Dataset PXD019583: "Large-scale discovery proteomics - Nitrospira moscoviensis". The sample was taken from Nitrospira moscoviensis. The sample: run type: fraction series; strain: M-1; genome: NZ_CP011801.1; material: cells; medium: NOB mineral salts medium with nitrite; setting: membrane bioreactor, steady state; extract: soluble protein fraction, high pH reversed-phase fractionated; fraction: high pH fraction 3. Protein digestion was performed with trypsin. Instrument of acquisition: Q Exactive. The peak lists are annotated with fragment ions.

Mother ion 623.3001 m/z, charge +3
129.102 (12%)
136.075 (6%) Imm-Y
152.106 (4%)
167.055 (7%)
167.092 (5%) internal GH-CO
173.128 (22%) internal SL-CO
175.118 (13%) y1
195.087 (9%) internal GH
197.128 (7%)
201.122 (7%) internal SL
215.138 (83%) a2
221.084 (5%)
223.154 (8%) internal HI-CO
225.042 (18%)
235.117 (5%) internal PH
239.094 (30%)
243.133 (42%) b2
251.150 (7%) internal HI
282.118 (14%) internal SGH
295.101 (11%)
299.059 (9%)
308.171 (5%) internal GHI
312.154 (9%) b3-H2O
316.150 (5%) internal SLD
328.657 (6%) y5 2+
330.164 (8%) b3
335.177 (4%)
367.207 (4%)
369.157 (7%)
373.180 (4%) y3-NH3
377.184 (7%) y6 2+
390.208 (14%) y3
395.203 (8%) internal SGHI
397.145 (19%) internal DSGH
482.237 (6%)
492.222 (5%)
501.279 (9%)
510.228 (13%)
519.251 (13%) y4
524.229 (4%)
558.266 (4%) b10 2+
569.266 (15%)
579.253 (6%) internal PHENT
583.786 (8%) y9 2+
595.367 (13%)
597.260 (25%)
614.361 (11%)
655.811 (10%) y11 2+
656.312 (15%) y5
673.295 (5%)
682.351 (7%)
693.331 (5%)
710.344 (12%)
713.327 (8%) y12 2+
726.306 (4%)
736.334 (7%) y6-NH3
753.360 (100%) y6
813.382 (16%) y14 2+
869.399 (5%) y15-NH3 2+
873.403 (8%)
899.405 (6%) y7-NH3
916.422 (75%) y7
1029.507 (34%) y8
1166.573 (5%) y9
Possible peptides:
1. LESLDSGHIYPHENTR - 99%
Formula: C80H122N24O28
Monoisotopic mass: 1866.8860 Da
Error: -4.0 ppm
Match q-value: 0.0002
Source protein: DUF1015 domain-containing protein (NITMOv2_3738, A0A0K2GH05)
Observed mass: 1866.878 Da
Order not shown by the fragments: L1-E2, S6-G7, N14-T15